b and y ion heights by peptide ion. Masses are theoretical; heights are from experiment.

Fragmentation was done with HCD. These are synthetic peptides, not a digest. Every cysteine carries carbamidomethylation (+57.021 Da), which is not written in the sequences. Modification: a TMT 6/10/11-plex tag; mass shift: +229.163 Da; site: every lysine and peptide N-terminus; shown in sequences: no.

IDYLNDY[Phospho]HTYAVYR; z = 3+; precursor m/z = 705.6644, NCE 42
175.119 45 y1
338.182 16 y2
343.254 25 b1
437.251 10 y3
455.233 4 y7^2
458.281 100 b2
508.288 26 y4
576.747 2 y8^2
621.345 57 b3
671.351 41 y5
722.821 2 b9^2
734.429 25 b4
772.399 48 y6
848.472 11 b5
909.458 13 y7
963.498 44 b6
1152.487 2 y8
1206.528 8 b7
1381.557 1 y10

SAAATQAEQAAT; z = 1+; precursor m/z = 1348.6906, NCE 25
317.202 5 b1
388.239 9 b2
390.198 1 y4
459.276 16 b3
530.314 25 b4
631.361 26 b5
718.337 2 y7
759.420 44 b6
819.384 3 y8
830.457 47 b7
890.421 1 y9
959.500 60 b8
961.458 1 y10
1032.496 2 y11
1087.558 61 b9
1158.595 90 b10
1229.632 100 b11

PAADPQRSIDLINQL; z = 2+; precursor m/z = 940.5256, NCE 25
260.160 4 y2
374.203 8 y3
398.260 3 b2
469.297 5 b3
487.287 3 y4
583.330 4 b9^2
584.324 100 b4
600.372 3 y5
640.843 36 b10^2
697.385 11 b11^2
753.927 18 b12^2
810.949 12 b13^2
874.978 46 b14^2
1165.653 3 b9
1280.680 5 b10
1296.727 52 y11
1393.764 2 b11
1506.848 7 b12
1620.891 2 b13